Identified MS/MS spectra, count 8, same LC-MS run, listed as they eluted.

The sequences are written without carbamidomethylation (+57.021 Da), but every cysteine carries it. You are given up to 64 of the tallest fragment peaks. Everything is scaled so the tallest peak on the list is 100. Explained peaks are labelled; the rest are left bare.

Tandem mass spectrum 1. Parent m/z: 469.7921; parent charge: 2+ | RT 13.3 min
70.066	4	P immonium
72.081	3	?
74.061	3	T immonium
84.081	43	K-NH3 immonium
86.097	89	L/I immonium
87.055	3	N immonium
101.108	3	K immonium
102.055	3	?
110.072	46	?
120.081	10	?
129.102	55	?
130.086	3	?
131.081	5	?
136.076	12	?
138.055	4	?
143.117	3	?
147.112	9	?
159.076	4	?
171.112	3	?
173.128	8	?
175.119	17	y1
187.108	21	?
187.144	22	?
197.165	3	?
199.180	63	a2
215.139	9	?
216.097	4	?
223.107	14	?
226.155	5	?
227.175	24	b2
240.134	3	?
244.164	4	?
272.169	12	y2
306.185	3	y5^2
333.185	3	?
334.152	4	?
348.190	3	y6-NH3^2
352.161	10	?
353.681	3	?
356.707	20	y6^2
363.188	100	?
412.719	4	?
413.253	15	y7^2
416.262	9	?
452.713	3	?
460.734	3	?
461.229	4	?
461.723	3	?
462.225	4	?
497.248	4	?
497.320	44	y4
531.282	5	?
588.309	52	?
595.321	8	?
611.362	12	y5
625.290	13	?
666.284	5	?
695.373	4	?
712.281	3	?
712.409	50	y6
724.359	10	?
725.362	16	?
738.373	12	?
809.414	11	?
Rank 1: IITNPKPR
Estimated confidence: confident
Molecular formula: C42H75N13O11
Explained intensity: 43%
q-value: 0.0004
Order not shown by the fragments: P5-K6

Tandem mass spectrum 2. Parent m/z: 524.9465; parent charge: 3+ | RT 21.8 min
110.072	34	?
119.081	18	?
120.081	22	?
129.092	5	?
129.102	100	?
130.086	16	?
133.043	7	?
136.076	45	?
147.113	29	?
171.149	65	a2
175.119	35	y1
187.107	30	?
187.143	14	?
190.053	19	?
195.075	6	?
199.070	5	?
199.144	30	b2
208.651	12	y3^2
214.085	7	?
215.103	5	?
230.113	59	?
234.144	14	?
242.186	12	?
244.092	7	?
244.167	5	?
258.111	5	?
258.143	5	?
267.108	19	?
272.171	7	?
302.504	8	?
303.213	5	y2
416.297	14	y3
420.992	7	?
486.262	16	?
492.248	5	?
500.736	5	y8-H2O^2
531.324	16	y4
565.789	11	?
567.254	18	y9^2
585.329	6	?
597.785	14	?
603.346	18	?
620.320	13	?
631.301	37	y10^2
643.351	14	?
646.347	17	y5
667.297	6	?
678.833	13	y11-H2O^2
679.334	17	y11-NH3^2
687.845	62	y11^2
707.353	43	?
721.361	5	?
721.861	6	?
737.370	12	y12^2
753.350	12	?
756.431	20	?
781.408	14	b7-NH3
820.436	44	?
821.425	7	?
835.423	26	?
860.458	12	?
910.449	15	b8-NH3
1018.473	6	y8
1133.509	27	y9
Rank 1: VVLKDENEDDLKR
Estimated confidence: confident
Molecular formula: C66H113N19O25
Explained intensity: 35%
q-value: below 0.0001
Order not shown by the fragments: E6-E8

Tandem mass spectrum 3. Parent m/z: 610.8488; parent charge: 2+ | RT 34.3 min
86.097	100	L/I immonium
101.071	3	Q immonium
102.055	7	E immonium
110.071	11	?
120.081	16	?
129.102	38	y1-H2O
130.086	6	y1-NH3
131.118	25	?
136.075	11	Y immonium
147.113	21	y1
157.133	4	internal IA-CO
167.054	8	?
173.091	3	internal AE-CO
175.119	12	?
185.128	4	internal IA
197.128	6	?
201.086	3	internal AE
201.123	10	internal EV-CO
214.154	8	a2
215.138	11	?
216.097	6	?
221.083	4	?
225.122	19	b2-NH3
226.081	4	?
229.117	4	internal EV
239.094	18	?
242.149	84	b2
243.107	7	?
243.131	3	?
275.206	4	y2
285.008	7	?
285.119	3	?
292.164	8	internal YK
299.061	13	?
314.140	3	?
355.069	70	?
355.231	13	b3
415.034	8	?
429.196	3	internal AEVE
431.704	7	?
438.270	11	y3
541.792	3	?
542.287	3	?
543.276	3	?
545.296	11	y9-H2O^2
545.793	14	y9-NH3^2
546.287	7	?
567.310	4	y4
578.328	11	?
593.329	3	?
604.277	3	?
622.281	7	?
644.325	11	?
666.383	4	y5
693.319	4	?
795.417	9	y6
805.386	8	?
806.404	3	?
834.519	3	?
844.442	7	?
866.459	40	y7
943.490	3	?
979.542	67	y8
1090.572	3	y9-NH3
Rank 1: IQIAEVEYKK
Estimated confidence: confident
Molecular formula: C56H93N13O17
Explained intensity: 62%
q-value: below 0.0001
Order not shown by the fragments: I1-Q2

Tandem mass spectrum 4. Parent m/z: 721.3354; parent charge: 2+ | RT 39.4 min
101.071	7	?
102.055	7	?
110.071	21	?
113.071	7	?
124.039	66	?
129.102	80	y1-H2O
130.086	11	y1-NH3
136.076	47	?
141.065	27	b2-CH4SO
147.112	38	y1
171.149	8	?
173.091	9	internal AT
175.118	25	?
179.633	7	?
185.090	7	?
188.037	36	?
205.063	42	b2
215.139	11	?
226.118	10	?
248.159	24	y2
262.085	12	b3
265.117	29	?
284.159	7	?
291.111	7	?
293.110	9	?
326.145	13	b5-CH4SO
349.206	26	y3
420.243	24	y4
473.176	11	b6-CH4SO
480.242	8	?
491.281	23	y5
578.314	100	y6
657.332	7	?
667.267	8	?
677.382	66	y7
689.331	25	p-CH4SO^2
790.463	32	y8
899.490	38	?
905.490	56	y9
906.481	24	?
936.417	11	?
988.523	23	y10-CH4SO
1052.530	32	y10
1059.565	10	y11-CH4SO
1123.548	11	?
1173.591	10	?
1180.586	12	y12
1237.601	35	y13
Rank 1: GM[Oxidation]GGAM[Oxidation]DLVSAATTK
Estimated confidence: confident
Molecular formula: C57H100N16O23S2
Explained intensity: 63%
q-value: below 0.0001
Order not shown by the fragments: G1-M2, G4-A5

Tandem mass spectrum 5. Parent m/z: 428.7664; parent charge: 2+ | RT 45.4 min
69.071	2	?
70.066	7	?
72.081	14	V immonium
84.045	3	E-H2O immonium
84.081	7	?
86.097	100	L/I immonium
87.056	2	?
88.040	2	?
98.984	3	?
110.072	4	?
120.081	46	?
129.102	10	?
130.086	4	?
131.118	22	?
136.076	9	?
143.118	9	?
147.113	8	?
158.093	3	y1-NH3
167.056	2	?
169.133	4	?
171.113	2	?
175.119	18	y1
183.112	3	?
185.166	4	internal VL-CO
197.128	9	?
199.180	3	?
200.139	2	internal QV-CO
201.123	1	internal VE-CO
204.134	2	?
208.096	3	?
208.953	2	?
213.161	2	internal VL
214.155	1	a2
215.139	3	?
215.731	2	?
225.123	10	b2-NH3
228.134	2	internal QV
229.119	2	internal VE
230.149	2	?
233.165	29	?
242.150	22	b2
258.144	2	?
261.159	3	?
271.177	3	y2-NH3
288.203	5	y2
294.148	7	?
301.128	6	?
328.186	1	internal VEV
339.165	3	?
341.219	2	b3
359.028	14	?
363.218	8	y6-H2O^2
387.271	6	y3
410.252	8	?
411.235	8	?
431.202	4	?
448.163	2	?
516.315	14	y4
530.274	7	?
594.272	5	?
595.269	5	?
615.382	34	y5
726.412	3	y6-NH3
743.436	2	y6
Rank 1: LQVEVLR
Estimated confidence: confident
Molecular formula: C38H69N11O11
Explained intensity: 49%
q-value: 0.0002
Order not shown by the fragments: none

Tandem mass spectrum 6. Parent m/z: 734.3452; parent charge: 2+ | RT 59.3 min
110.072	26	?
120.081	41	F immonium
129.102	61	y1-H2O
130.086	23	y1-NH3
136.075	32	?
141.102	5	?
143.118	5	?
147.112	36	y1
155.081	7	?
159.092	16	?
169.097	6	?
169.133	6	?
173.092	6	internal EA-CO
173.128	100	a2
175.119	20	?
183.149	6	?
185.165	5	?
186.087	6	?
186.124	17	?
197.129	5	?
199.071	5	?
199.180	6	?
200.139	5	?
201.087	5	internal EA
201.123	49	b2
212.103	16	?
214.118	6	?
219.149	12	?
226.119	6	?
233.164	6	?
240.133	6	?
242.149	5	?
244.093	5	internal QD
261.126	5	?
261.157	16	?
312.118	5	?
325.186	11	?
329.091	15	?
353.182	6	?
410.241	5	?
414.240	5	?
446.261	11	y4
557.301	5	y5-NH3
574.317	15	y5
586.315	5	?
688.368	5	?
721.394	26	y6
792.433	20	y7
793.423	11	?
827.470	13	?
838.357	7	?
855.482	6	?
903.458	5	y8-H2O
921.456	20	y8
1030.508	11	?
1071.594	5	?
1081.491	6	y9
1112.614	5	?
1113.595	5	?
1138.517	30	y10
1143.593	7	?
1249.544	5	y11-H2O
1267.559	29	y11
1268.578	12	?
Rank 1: SIEGCEAFQDALK
Estimated confidence: confident
Molecular formula: C62H98N16O23S
Explained intensity: 56%
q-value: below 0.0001
Order not shown by the fragments: S1-I2, D10-L12

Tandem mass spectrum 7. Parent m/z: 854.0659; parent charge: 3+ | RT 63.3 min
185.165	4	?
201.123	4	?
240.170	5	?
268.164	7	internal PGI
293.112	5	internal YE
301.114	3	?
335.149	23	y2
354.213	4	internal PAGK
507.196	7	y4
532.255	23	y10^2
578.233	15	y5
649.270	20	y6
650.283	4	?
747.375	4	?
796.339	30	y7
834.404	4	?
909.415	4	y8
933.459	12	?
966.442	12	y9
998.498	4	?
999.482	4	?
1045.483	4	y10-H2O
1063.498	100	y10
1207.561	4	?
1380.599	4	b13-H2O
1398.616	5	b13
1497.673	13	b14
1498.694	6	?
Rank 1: GNYETPAGKYETSVPGIFAAGDCR
Estimated confidence: fairly confident
Molecular formula: C111H166N30O38S
Explained intensity: 82%
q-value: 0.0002
Order not shown by the fragments: G1-S13, G21-D22, C23-R24

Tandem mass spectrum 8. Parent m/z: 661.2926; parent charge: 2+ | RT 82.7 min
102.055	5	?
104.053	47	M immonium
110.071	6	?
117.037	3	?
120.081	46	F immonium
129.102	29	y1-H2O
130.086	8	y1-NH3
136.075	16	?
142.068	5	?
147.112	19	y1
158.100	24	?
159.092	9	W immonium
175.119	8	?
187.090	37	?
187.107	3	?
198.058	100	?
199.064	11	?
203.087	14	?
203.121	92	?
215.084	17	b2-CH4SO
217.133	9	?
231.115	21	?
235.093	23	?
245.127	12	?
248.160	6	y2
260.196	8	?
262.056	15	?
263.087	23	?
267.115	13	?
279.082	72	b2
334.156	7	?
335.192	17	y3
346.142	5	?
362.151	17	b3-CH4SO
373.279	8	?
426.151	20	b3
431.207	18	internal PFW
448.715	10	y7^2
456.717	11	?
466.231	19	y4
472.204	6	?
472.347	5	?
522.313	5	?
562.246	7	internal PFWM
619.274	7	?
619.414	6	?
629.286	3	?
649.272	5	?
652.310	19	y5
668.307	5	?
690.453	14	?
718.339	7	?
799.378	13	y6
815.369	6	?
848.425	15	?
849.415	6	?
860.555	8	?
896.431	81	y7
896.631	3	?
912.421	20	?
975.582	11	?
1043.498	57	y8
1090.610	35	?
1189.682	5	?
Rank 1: MM[Oxidation]FPFWMSTK
Estimated confidence: fairly confident
Other candidates: M[Oxidation]MFPFWMSTK, doubtful
Molecular formula: C62H88N12O14S3
Explained intensity: 45%
Order not shown by the fragments: M1-M2

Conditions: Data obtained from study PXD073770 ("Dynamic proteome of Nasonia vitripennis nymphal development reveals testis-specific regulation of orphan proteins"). The sample was sourced from Nasonia vitripennis. Cleaved with trypsin. The data come from Q Exactive HF.